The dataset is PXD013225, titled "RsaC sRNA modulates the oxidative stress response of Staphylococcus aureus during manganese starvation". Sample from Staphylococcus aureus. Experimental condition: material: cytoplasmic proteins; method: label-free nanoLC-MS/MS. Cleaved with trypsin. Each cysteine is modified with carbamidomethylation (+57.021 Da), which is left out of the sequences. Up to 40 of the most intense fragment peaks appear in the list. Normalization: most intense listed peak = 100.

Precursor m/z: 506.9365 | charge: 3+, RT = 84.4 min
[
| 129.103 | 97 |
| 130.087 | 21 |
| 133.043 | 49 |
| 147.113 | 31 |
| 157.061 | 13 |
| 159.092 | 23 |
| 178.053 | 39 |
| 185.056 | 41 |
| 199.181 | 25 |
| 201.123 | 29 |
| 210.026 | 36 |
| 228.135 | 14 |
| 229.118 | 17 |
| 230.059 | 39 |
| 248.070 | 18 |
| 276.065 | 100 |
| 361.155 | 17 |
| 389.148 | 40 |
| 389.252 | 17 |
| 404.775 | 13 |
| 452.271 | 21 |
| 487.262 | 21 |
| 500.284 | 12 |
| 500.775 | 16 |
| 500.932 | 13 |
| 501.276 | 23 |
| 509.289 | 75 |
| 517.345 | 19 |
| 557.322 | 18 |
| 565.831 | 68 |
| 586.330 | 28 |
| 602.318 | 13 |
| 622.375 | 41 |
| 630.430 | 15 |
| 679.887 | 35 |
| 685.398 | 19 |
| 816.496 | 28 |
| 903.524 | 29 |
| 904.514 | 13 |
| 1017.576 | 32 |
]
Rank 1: CDILNSGELKNKK
Chance of being right: 99%
Other possibilities: none in contention
Formula: C63H111N19O22S
Theoretical neutral mass: 1517.7872 Da
Cleavages seen: 10 of 12
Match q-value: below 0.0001
Protein match: Pyruvate kinase (pyk, Q99TG5)
Location: 144-156
Peak labels:
[
| 129.103 | 97 | [y(1)-H2O]
| 130.087 | 21 | [y(1)-NH3]
| 133.043 | 49 | [a(1)]
| 147.113 | 31 | [y(1)]
| 157.061 | 13 | [?]
| 159.092 | 23 | [?]
| 178.053 | 39 | [?]
| 185.056 | 41 | [?]
| 199.181 | 25 | [?]
| 201.123 | 29 | [int DI-CO]
| 210.026 | 36 | [?]
| 228.135 | 14 | [int LN]
| 229.118 | 17 | [int DI]
| 230.059 | 39 | [?]
| 248.070 | 18 | [a(2)]
| 276.065 | 100 | [b(2)]
| 361.155 | 17 | [a(3)]
| 389.148 | 40 | [b(3)]
| 389.252 | 17 | [y(3)]
| 404.775 | 13 | [?]
| 452.271 | 21 | [y(8)++]
| 487.262 | 21 | [?]
| 500.284 | 12 | [y(9)-H2O++]
| 500.775 | 16 | [y(9)-NH3++]
| 500.932 | 13 | [p-H2O+++]
| 501.276 | 23 | [?]
| 509.289 | 75 | [y(9)++]
| 517.345 | 19 | [y(4)]
| 557.322 | 18 | [y(10)-NH3++]
| 565.831 | 68 | [y(10)++]
| 586.330 | 28 | [?]
| 602.318 | 13 | [?]
| 622.375 | 41 | [y(11)++]
| 630.430 | 15 | [y(5)]
| 679.887 | 35 | [y(12)++]
| 685.398 | 19 | [?]
| 816.496 | 28 | [y(7)]
| 903.524 | 29 | [y(8)]
| 904.514 | 13 | [?]
| 1017.576 | 32 | [y(9)]
]